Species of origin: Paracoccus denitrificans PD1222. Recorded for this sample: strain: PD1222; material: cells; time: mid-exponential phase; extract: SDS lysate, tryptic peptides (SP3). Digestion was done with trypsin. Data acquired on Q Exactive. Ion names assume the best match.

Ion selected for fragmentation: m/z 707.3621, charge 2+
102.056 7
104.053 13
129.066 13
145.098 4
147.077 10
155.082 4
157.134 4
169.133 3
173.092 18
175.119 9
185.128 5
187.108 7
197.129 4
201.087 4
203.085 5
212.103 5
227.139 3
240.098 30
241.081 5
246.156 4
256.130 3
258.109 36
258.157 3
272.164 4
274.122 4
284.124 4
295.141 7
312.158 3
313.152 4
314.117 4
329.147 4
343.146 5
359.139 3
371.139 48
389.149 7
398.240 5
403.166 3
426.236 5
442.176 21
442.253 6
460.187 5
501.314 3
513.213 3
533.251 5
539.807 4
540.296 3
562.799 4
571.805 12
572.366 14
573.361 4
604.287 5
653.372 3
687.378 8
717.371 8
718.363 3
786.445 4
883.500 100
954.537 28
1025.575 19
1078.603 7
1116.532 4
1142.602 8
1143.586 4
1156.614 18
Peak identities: 175.119: y1 +R; 246.156: y2 +A; 501.314: y5 +AAL; 687.378: y7 +DA; 786.445: y8 +V; 883.500: y9 +P; 442.253: y9 2+; 954.537: y10 +A; 1025.575: y11 +A; 1156.614: y12 +M; 258.109: b2 +EQ; 389.149: b3 +M; 460.187: b4 +A; 240.098: b2-H2O; 241.081: b2-NH3; 371.139: b3-H2O; 442.176: b4-H2O; 513.213: b5-H2O; 102.056: a1; 157.134: int(AL-CO); 169.133: int(PV-CO); 185.128: int(AL); 197.129: int(PV); 203.085: int(MA); 274.122: int(MAA); 312.158: int(PVD); 329.147: int(DAAA); 104.053: imm. M
Suggested sequence: EQMAAPVDAAALAR
Confidence in the match: 99%
Modified residues: none; Chemical formula: C59H100N18O20S; Monoisotopic mass: 1412.7082 Da; Precursor mass error: +1.0 ppm; Intensity explained: 66%; Source protein: Tellurite resistance TerB family protein (Pden_0733, A1B001); Species: Paracoccus denitrificans; Precursor neutral mass: 1412.710 Da; Stretches of unproven order: E1-Q2, D8-A9, A10-L12
Looks chimeric with: TAVPGTGIIAGGPM[Oxidation]R, 2+, precursor 707.38. Ions: 173.092: b2; 426.236: b5; 533.251: y5; 604.287: y6; 717.371: y7; 1142.602: y12